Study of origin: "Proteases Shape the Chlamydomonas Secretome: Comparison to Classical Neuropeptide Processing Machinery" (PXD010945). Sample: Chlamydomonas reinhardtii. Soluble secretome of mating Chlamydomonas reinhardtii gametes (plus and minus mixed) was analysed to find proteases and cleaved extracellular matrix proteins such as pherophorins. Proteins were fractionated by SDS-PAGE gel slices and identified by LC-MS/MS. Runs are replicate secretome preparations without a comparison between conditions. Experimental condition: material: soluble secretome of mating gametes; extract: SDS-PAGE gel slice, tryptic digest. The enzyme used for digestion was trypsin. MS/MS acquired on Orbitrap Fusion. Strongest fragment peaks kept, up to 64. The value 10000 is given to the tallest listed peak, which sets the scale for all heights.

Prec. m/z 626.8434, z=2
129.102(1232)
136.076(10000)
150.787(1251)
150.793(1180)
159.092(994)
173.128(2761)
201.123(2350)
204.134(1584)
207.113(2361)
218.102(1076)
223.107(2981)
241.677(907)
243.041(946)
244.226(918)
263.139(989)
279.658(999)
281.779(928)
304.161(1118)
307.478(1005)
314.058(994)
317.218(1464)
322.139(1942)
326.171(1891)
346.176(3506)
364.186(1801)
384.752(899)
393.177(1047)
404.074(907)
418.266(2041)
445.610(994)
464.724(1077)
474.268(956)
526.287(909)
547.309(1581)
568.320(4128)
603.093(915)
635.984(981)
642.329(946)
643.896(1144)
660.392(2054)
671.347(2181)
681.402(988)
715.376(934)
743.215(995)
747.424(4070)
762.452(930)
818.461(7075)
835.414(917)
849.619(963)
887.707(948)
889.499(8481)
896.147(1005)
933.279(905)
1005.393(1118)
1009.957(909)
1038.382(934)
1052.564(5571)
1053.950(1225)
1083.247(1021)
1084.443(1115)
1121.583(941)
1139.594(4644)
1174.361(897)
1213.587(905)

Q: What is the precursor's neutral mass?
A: Evaluating 2 × (m/z − 1.00728) gives 1251.672 Da.

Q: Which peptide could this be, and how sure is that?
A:
* ISYAASLETLGK: 0.99

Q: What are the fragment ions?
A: 204.13 -> y2, 317.22 -> y3, 418.27 -> y4, 547.31 -> y5, 660.39 -> y6, 747.42 -> y7, 818.46 -> y8, 889.50 -> y9, 1052.56 -> y10, 1139.59 -> y11, 201.12 -> b2, 364.19 -> b3, 835.41 -> b8, 129.10 -> y1-H2O, 1121.58 -> y11-H2O, 346.18 -> b3-H2O, 173.13 -> a2, 322.14 -> internal SYA, 393.18 -> internal SYAA, 136.08 -> immonium Y

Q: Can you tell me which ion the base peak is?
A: The peak at m/z 136.076 is immonium Y: the immonium ion of tyrosine.

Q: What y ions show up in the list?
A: y2, y3, y4, y5, y6, y7, y8, y9, y10 and y11.

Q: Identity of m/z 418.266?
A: mz=418.266; ion=y4; description=the last 4 residues (TLGK), charge 1+

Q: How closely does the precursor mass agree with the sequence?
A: Theoretical m/z = 626.8428, thus error = +0.9 ppm.